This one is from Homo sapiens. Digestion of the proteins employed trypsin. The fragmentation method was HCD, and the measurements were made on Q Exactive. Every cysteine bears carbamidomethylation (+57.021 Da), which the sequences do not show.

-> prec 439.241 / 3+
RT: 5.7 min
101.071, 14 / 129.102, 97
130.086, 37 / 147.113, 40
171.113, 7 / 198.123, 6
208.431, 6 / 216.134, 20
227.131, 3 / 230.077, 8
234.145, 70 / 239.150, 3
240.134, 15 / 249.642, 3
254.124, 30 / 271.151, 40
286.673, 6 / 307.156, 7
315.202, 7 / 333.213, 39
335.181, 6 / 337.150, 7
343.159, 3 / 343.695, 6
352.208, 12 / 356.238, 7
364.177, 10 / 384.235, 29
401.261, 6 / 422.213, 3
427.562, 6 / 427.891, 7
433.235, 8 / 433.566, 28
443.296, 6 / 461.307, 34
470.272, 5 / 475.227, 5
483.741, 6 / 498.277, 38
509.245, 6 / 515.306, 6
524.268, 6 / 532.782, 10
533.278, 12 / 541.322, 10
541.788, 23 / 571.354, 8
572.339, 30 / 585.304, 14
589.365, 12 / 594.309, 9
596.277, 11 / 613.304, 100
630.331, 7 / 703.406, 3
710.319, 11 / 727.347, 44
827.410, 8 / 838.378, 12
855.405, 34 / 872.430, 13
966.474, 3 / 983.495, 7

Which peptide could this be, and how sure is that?
1. NRINDNQKVSK (confidence 0.99)

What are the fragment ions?
147.113 -> y1, 234.145 -> y2, 333.213 -> y3, 461.307 -> y4, 589.365 -> y5, 703.406 -> y6, 352.208 -> y6^2+, 271.151 -> b2, 384.235 -> b3, 498.277 -> b4, 249.642 -> b4^2+, 613.304 -> b5, 307.156 -> b5^2+, 727.347 -> b6, 364.177 -> b6^2+, 855.405 -> b7, 983.495 -> b8, 541.788 -> b9^2+, 585.304 -> b10^2+, 129.102 -> y1-H2O, 130.086 -> y1-NH3, 216.134 -> y2-H2O, 315.202 -> y3-H2O, 443.296 -> y4-H2O, 571.354 -> y5-H2O, 572.339 -> y5-NH3, 286.673 -> y5-NH3^2+, 343.695 -> y6-NH3^2+, 254.124 -> b2-NH3, 596.277 -> b5-NH3, 710.319 -> b6-NH3, 838.378 -> b7-NH3, 966.474 -> b8-NH3, 483.741 -> b8-NH3^2+, 532.782 -> b9-H2O^2+, 533.278 -> b9-NH3^2+, 356.238 -> a3, 827.410 -> a7, 433.235 -> parent-H2O^3+, 433.566 -> parent-NH3^3+, 230.077 -> ND internal, 343.159 -> IND internal, 470.272 -> NQKV internal, 101.071 -> immonium Q

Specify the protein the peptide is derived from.
Troponin T, cardiac muscle (TNNT2, P45379), residues 276 to 286.

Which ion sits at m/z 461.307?
Peak at m/z 461.307, assigned y4: the last 4 residues (KVSK), charge 1+.